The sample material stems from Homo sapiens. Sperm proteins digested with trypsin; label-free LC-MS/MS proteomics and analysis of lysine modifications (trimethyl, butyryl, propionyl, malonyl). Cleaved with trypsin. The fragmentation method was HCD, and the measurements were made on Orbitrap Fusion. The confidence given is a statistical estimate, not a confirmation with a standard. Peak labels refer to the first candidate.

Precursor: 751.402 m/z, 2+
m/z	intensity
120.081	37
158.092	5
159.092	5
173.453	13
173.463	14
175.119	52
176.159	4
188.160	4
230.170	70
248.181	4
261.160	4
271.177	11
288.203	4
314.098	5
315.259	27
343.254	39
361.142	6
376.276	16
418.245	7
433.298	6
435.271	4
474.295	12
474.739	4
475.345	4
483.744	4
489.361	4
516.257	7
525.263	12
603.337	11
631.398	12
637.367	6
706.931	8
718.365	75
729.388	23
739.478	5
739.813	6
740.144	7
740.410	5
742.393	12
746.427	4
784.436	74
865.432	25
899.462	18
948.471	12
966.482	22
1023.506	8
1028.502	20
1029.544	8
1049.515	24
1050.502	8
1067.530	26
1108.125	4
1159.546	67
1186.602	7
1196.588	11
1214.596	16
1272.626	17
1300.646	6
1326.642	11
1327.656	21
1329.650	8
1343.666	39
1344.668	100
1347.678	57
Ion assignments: 175.119 y(1), 288.203 y(2), 435.271 y(3), 637.367 y(5), 784.436 y(6), 899.462 y(7), 1028.502 y(8), 1159.546 y(9), 343.254 b(1), 474.295 b(2), 603.337 b(3), 718.365 b(4), 865.432 b(5), 966.482 b(6), 1067.530 b(7), 1214.596 b(8), 158.092 y(1)-NH3, 271.177 y(2)-NH3, 418.245 y(3)-NH3, 948.471 b(6)-H2O, 1049.515 b(7)-H2O, 1196.588 b(8)-H2O, 315.259 a(1), 1186.602 a(8), 742.393 precursor-H2O(2+), 261.160 int FL, 120.081 F immonium, 230.170 whole tag
Best hit: [TMT6plex]-IMEDFTTFLR, very strong
PTMs: a TMT 6/10/11-plex tag on the N-terminus
Elemental formula: C66[13C]4H109N14[15N]O19S
Cleavages seen: 9 of 9
Protein: Probable ATP-dependent RNA helicase DDX60 (DDX60, Q8IY21)
Residues: 1532-1541
Taxon: Homo sapiens